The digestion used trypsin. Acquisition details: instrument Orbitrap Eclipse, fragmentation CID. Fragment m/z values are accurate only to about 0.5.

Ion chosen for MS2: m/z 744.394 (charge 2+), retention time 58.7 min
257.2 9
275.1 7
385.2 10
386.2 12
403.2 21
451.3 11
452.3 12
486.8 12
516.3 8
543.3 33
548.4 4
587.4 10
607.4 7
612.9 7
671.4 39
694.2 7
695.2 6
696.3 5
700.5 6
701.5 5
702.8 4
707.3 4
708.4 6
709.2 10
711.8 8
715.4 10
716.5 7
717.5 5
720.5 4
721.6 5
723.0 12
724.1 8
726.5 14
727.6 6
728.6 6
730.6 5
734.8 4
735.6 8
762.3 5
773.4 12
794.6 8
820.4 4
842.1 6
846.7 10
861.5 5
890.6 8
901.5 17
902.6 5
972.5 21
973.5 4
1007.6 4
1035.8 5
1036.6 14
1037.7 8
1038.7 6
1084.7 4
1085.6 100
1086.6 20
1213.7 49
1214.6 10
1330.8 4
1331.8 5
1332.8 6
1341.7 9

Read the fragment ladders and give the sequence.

The precursor's neutral mass is 1486.773 Da, given m/z 744.394 and charge 2+.

The y series goes from the C-terminus, and its starting value is water plus a proton (19.018):
y2 275.1: +256.1 = a mass that would fit Q + Q
y3 403.2: +128.1 = Q
y4 516.3: +113.1 = L/I
y5 587.4: +71.1 = A
y6 715.4: +128.0 = Q
y(n) 1036.6: +321.2 = a gap of unknown composition
The gap from the last y ion to the whole peptide (MH+) is 451.2, which corresponds to F with the terminal +304.21

b series, N-terminal end first, starting from the mass of a proton (1.007):
b1 452.3: +451.3 = F with the terminal +304.21
b(n) 773.4: +321.1 = a gap of unknown composition
b(n) 901.5: +128.1 = Q
b(n) 972.5: +71.0 = A
b(n) 1085.6: +113.1 = L/I
b(n) 1213.7: +128.1 = Q
b(n) 1341.7: +128.0 = Q
MH+ minus water minus the last b ion: 128.1 = Q

That gives (+304.21)-F[321.1]QALQQQ; these steps do not settle the rest. Leu and Ile weigh the same, so both are written L.

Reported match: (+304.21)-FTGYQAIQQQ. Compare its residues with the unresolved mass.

321.1: TGY, 321.132 by calculation
Calculated mass 1486.774 Da; observed 1486.773 Da.

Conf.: 99%
Peak assignments:
b7 1085.6
b8 1213.7
y3 403.2
b6 972.5
b7 13C 1086.6
b5 901.5
y9 1036.6
y3-NH3 386.2
b1 452.3
b4 773.4
b8 13C 1214.6
y3-H2O 385.2
y6 715.4
y5 587.4
b9 1341.7
y2-H2O 257.2
p-H2O²⁺ 735.6
y4 516.3
y9 13C 1037.7
y2 275.1
y7-NH3 861.5
b5 13C 902.6
b6 13C 973.5